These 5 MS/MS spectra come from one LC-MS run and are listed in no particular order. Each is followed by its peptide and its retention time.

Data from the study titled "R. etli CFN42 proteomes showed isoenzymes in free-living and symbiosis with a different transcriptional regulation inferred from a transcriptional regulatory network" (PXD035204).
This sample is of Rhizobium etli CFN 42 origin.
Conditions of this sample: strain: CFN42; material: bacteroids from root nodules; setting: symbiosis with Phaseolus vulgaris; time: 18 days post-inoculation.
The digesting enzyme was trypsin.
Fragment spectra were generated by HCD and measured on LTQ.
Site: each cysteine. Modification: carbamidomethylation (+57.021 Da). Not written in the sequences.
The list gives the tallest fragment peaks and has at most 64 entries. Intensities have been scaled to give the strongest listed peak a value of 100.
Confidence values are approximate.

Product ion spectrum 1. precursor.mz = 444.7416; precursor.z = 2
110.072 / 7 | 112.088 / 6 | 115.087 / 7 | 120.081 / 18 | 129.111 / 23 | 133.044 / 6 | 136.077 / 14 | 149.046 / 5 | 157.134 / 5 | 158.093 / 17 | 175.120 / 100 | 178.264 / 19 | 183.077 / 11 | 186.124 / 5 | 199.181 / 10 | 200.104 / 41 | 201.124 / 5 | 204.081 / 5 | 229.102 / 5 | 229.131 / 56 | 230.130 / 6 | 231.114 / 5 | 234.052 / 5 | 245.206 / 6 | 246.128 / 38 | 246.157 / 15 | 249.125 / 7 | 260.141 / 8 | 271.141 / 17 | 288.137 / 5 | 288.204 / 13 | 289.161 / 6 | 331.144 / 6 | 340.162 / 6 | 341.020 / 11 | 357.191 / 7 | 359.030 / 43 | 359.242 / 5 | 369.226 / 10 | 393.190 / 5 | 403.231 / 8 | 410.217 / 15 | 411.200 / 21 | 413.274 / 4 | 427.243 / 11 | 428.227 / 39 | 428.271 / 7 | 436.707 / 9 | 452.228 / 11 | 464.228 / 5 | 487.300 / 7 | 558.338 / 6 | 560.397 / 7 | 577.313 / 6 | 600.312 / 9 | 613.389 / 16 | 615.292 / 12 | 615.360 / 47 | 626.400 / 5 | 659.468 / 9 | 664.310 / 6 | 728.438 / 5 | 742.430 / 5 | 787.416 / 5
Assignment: CLGAQLAR (99%)
Peak annotations:
ion	m/z
y1+	175.120
y2+	246.157
y3+	359.242
y4+	487.300
y5+	558.338
y6+	615.360
y7+	728.438
b3+	331.144
y1-NH3+	158.093
y2-NH3+	229.131
a1+	133.044
a2+	246.128
Imm-R-NH3	112.088
tR = 51.7 min

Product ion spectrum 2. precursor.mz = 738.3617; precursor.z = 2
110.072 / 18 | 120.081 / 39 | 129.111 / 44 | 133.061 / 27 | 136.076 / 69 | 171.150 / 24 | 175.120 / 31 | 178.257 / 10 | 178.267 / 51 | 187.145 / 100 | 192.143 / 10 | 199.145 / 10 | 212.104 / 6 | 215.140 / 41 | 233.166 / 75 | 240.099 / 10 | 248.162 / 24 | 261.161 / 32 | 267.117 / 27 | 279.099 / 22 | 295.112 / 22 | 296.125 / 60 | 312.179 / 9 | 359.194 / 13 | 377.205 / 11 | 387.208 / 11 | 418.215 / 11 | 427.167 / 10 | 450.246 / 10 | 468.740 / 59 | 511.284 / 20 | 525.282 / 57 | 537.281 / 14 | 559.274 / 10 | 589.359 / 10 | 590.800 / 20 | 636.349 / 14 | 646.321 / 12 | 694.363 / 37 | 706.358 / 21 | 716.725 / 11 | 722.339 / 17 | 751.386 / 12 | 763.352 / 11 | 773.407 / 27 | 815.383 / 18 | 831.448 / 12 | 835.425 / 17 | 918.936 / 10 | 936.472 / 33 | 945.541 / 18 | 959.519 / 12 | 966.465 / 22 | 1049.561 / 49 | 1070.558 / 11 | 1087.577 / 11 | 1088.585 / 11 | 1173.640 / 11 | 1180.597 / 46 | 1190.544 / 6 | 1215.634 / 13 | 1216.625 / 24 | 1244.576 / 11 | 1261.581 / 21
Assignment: TLAGGHVHYLMYN (99%)
Peak annotations:
ion	m/z
y1+	133.061
y2+	296.125
y3+	427.167
y10+	1190.544
y11+	1261.581
b2+	215.140
b6+	537.281
b7+	636.349
b8+	773.407
b8++	387.208
b9+	936.472
b9++	468.740
b10+	1049.561
b10++	525.282
b11+	1180.597
b11++	590.800
y2-NH3+	279.099
a2+	187.145
MY-CO internal	267.117
MY internal	295.112
Imm-H	110.072
Imm-Y	136.076
tR = 85.6 min

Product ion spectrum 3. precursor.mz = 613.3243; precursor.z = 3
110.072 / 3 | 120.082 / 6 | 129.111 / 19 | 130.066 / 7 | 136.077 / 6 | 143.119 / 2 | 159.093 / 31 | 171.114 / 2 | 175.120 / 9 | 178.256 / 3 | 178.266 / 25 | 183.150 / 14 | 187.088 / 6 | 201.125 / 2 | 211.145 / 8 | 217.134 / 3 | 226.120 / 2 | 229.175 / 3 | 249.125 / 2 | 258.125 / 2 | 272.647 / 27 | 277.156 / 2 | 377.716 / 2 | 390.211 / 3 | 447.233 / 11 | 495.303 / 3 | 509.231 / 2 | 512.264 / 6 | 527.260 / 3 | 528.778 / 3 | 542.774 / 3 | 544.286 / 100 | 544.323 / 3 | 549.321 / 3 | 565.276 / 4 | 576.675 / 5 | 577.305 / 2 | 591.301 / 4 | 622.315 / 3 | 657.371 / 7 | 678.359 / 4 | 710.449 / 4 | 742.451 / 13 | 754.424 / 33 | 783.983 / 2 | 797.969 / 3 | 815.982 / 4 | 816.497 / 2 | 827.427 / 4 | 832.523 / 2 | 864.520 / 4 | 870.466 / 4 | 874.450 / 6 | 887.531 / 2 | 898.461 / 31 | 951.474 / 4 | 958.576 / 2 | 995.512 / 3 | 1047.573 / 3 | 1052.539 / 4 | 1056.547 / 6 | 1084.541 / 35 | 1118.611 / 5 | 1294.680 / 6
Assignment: GLGFHPAFAWPLPGASGR (99%)
Peak annotations:
ion	m/z
y1+	175.120
y4+	390.211
y5+	447.233
y6+	544.286
y6++	272.647
y7+	657.371
y8+	754.424
y8++	377.716
b2+	171.114
b5+	512.264
b8+	827.427
b9+	898.461
b10+	1084.541
b10++	542.774
b11++	591.301
b12+	1294.680
y6-NH3+	527.260
a2+	143.119
a9+	870.466
a10+	1056.547
PL-CO internal	183.150
PL internal	211.145
PGA internal	226.120
AW internal	258.125
Imm-H	110.072
Imm-F	120.082
Imm-W	159.093
tR = 153.8 min

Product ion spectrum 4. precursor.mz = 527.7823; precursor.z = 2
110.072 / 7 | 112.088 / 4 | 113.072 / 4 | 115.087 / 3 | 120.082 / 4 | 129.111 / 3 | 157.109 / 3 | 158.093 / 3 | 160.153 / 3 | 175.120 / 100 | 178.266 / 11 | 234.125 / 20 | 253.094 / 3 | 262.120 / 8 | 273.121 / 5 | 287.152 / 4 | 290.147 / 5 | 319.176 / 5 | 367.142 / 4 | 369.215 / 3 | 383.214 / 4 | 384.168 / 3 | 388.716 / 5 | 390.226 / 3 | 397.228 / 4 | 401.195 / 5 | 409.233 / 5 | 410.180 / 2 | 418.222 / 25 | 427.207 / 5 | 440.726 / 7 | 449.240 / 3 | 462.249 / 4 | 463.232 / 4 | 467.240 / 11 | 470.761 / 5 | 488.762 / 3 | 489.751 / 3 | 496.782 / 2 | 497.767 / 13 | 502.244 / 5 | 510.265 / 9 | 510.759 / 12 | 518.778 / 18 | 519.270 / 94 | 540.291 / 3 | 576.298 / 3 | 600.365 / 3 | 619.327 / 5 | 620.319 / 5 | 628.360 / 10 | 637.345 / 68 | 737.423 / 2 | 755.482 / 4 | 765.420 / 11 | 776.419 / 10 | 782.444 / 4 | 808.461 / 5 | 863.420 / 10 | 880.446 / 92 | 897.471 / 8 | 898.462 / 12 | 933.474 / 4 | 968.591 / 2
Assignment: NFRPLHDR (99%)
Peak annotations:
ion	m/z
y1+	175.120
y2+	290.147
y3+	427.207
y4+	540.291
y5+	637.345
y5++	319.176
y6++	397.228
y7++	470.761
b2+	262.120
b3+	418.222
b5+	628.360
b6+	765.420
b6++	383.214
b7+	880.446
b7++	440.726
y1-H2O+	157.109
y1-NH3+	158.093
y2-NH3+	273.121
y3-NH3+	410.180
y5-NH3+	620.319
y6-NH3+	776.419
y6-NH3++	388.716
y7-NH3++	462.249
b3-NH3+	401.195
b7-NH3+	863.420
a2+	234.125
a3+	390.226
a5+	600.365
a6+	737.423
prec-H2O++	518.778
prec-NH3++	519.270
HD internal	253.094
PLHD internal	463.232
Imm-H	110.072
Imm-R-NH3	112.088
Imm-F	120.082
tR = 58.4 min

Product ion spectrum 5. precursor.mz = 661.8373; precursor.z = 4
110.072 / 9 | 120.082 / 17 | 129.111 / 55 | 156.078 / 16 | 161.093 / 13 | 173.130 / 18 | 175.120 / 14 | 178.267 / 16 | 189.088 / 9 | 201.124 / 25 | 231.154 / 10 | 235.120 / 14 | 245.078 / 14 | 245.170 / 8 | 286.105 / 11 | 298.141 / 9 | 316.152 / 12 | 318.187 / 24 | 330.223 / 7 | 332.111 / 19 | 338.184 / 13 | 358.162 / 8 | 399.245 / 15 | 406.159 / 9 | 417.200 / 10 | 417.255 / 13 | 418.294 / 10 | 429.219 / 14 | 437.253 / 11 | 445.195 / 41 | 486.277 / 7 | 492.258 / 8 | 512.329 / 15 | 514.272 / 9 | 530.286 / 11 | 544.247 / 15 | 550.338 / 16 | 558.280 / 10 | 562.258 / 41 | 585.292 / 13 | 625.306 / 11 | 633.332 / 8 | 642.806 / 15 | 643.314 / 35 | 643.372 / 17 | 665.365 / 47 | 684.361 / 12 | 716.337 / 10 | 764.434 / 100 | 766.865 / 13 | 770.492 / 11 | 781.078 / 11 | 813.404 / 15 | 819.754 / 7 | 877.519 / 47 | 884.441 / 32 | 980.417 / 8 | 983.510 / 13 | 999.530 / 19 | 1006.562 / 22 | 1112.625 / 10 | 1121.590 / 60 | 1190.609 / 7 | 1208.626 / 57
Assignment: TSDPVRPVFLTFDGEVAEGRPFAH (99%)
Peak annotations:
ion	m/z
y1+	156.078
y6+	684.361
y7+	813.404
y8+	884.441
y9+	983.510
y9++	492.258
y11++	585.292
y12++	642.806
y13++	716.337
y14++	766.865
y21+++	781.078
b2+	189.088
b9+	999.530
b10+	1112.625
b3-H2O+	286.105
a2+	161.093
Imm-H	110.072
Imm-F	120.082
tR = 145.6 min